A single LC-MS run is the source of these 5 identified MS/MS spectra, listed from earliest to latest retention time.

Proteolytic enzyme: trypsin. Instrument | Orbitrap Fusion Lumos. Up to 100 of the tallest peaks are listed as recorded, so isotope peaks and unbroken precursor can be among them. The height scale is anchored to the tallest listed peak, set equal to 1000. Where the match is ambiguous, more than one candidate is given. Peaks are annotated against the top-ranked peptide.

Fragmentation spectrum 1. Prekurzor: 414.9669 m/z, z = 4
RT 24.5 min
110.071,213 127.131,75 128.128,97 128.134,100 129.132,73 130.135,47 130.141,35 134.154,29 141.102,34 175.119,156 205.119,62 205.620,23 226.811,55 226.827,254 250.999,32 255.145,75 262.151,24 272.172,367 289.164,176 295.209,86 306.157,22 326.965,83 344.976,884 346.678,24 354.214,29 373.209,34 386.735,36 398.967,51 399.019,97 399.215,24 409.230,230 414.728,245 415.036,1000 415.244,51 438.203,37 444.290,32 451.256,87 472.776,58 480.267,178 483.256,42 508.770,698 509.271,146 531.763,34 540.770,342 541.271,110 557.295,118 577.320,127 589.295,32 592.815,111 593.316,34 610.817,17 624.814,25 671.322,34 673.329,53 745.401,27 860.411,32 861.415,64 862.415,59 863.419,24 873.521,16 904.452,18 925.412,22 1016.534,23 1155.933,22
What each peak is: {"175.12": "y1 +R", "272.17": "y2 +P", "409.23": "y3 +H", "205.12": "y3 2+", "480.27": "y4 +A", "577.32": "y5 +P", "289.16": "y5 2+", "346.68": "y6 2+ +D", "354.21": "b3 2+ +[TMTpro]-RM[Oxidation]V", "483.26": "b5 2+ +EE", "540.77": "b6 2+ +D", "589.30": "b7 2+ +P", "624.81": "b8 2+ +A", "255.15": "y2-NH3", "1016.53": "b6-CH4SO", "531.76": "b6-H2O 2+", "398.97": "precursor-CH4SO 4+", "306.16": "internal-PAH", "110.07": "imm H", "127.13": "reporter", "128.13": "reporter", "128.13": "reporter", "129.13": "reporter", "130.14": "reporter", "130.14": "reporter", "134.15": "reporter", "205.62": "y3 2+ M+1", "399.22": "precursor-CH4SO 4+ M+1", "541.27": "b6 2+ M+1"}
Assignment: [TMTpro]-RM[Oxidation]VEEDPAHPR
P(correct): 99%
Other contenders: none found
Mods: a TMTpro tag on the N-terminus and oxidation on M2
Calculated mass: 1655.8374 Da

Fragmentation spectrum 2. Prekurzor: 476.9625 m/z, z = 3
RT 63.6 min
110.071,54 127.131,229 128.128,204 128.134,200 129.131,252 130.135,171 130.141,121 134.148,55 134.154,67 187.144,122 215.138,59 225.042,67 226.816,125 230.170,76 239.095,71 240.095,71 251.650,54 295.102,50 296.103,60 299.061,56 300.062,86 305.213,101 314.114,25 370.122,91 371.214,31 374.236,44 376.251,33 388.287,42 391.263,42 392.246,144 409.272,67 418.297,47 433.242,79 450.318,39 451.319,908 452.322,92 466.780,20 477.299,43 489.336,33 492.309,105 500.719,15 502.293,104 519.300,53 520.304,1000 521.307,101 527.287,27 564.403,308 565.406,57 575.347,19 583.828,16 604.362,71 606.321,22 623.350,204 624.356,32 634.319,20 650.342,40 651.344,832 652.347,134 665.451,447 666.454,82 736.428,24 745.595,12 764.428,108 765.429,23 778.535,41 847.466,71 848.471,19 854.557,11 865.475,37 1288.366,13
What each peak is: {"451.32": "y1 +K[TMTpro]", "564.40": "y2 +L", "665.45": "y3 +T", "778.54": "y4 +I", "392.25": "b1 +[TMTpro]-S", "520.30": "b2 +Q", "651.34": "b3 +M", "764.43": "b4 +I", "865.48": "b5 +T", "502.29": "b2-H2O", "634.32": "b3-NH3", "847.47": "b5-H2O", "492.31": "a2", "623.35": "a3", "736.43": "a4", "187.14": "internal-IT-CO", "215.14": "internal-IT", "305.21": "intact tag", "127.13": "reporter", "128.13": "reporter", "128.13": "reporter", "129.13": "reporter", "130.14": "reporter", "130.14": "reporter", "134.15": "reporter", "134.15": "reporter", "452.32": "y1 M+1", "521.31": "b2 M+1", "565.41": "y2 M+1", "624.36": "a3 M+1", "652.35": "b3 M+1", "666.45": "y3 M+1", "765.43": "b4 M+1", "848.47": "b5-H2O M+1"}
Assignment: [TMTpro]-SQMITLK[TMTpro]
P(correct): 99%
Other contenders: none found
Mods: a TMTpro tag on the N-terminus and a TMTpro tag on K7
Calculated mass: 1427.8667 Da

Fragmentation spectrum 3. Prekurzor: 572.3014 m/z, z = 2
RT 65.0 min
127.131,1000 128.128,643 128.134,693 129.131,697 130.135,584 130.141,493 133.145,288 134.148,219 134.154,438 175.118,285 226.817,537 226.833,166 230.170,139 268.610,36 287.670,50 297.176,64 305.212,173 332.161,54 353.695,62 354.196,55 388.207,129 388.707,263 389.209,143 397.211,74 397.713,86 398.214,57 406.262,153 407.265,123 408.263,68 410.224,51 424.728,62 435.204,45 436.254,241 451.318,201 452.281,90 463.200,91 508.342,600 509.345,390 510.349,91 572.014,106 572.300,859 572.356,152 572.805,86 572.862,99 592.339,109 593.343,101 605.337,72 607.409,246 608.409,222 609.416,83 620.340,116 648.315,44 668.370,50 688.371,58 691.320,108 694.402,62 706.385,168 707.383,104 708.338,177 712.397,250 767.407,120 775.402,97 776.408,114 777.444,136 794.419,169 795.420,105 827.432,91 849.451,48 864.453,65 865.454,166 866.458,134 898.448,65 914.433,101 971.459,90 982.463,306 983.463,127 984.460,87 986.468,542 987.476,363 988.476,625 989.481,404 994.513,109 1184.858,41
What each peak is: {"175.12": "y1 +R", "436.25": "b1 +[TMTpro]-M", "620.34": "b3 +PS", "767.41": "b4 +F", "898.45": "b5 +M", "691.32": "y6-NH3", "408.26": "a1", "592.34": "a3", "572.30": "precursor 2+", "305.21": "intact tag", "127.13": "reporter", "128.13": "reporter", "128.13": "reporter", "129.13": "reporter", "130.14": "reporter", "130.14": "reporter", "133.15": "reporter", "134.15": "reporter", "134.15": "reporter", "572.81": "precursor 2+ M+1"}
Assignment: [TMTpro]-MPSFMAR
P(correct): 95%
Other contenders: none found
Mods: a TMTpro tag on the N-terminus
Calculated mass: 1142.5901 Da

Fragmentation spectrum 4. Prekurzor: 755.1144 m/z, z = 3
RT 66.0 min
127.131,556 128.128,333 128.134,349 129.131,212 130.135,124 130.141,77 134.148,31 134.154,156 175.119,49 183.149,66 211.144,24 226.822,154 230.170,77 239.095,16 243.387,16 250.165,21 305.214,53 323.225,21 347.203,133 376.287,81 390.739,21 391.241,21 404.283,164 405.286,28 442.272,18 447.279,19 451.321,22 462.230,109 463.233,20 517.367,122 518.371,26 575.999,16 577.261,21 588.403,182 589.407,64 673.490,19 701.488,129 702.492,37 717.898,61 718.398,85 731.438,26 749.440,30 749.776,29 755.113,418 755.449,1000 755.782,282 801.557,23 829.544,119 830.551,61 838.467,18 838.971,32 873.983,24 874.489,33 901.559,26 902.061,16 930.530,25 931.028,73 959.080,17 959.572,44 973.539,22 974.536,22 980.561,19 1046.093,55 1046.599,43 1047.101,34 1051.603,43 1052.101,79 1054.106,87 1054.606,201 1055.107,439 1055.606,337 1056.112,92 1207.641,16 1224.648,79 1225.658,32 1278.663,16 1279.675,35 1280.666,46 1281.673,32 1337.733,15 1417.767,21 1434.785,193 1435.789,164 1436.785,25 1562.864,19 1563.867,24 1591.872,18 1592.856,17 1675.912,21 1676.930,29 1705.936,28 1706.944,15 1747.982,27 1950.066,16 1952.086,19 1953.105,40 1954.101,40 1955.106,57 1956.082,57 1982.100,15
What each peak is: {"175.12": "y1 +R", "347.20": "y3 +AT", "462.23": "y4 +D", "577.26": "y5 +D", "1224.65": "y8 +SQK[TMTpro]", "1337.73": "y9 +I", "1434.79": "y10 +P", "717.90": "y10 2+", "1675.91": "y12 +LQ", "838.47": "y12 2+", "873.98": "y13 2+ +A", "930.53": "y14 2+ +I", "404.28": "b1 +[TMTpro]-V", "517.37": "b2 +I", "588.40": "b3 +A", "701.49": "b4 +L", "829.54": "b5 +Q", "901.56": "b11 2+", "1417.77": "y10-NH3", "376.29": "a1", "673.49": "a4", "749.44": "precursor-NH3 3+", "755.11": "precursor 3+", "183.15": "internal-PI-CO", "211.14": "internal-PI", "305.21": "intact tag", "127.13": "reporter", "128.13": "reporter", "128.13": "reporter", "129.13": "reporter", "130.14": "reporter", "130.14": "reporter", "134.15": "reporter", "134.15": "reporter", "405.29": "b1 M+1", "463.23": "y4 M+1", "518.37": "b2 M+1", "589.41": "b3 M+1", "702.49": "b4 M+1", "718.40": "y10 2+ M+1", "749.78": "precursor-NH3 3+ M+1", "755.45": "precursor 3+ M+1", "755.78": "precursor 3+ M+2", "830.55": "b5 M+1", "838.97": "y12 2+ M+1", "874.49": "y13 2+ M+1", "902.06": "b11 2+ M+1", "1225.66": "y8 M+1", "1435.79": "y10 M+1", "1436.79": "y10 M+2", "1676.93": "y12 M+1"}
Assignment: [TMTpro]-VIALQPISQK[TMTpro]DDATR
P(correct): 99%
Other contenders: none found
Mods: a TMTpro tag on the N-terminus and a TMTpro tag on K10
Calculated mass: 2262.3193 Da

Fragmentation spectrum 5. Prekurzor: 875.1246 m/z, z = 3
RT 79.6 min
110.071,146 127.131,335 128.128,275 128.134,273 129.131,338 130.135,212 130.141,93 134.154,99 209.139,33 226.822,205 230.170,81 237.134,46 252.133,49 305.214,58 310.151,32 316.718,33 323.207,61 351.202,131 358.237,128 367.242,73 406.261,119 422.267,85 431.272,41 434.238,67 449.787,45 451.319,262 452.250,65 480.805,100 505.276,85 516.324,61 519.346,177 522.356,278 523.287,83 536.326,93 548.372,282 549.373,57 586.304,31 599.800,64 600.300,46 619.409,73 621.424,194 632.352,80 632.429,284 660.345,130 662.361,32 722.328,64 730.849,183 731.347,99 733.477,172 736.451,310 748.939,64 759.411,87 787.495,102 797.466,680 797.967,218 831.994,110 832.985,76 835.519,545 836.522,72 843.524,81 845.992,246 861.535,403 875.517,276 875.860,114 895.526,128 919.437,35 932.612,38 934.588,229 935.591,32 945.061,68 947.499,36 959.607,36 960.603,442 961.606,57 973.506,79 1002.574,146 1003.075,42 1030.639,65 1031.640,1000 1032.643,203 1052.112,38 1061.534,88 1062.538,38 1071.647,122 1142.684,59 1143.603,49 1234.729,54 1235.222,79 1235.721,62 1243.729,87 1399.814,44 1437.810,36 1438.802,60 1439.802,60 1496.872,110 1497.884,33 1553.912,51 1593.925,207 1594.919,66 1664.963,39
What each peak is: {"451.32": "y1 +K[TMTpro]", "548.37": "y2 +P", "619.41": "y3 +A", "787.50": "y5 +PA", "947.50": "b5", "1061.53": "b6 +N", "599.80": "b7 2+ +H", "730.85": "b9 2+ +FD", "722.33": "b9-NH3 2+", "110.07": "imm H", "305.21": "intact tag", "127.13": "reporter", "128.13": "reporter", "128.13": "reporter", "129.13": "reporter", "130.14": "reporter", "130.14": "reporter", "134.15": "reporter", "549.37": "y2 M+1", "600.30": "b7 2+ M+1", "731.35": "b9 2+ M+1", "1062.54": "b6 M+1"}
Assignment: [TMTpro]-YAFNFNHFDYVNPAAPK[TMTpro]
P(correct): 90%
Other contenders: none found
Mods: a TMTpro tag on the N-terminus and a TMTpro tag on K17
Calculated mass: 2622.3516 Da
Another precursor seems to contribute: [TMTpro]-TLLTQVAPPGVTAHVVDVAK[TMTpro], 3+, precursor 875.52. Ions: b2 519.35, y2 522.36, y3 621.42, b3 632.43, b4 733.48, y4 736.45, y5 835.52, b5 861.54, y6 934.59, b6 960.60, b7 1031.64, y7 1071.65, y8 1142.68, y9 1243.73, y11 1399.81, y12 1496.87, b13 1553.91, y13 1593.93, y14 1664.96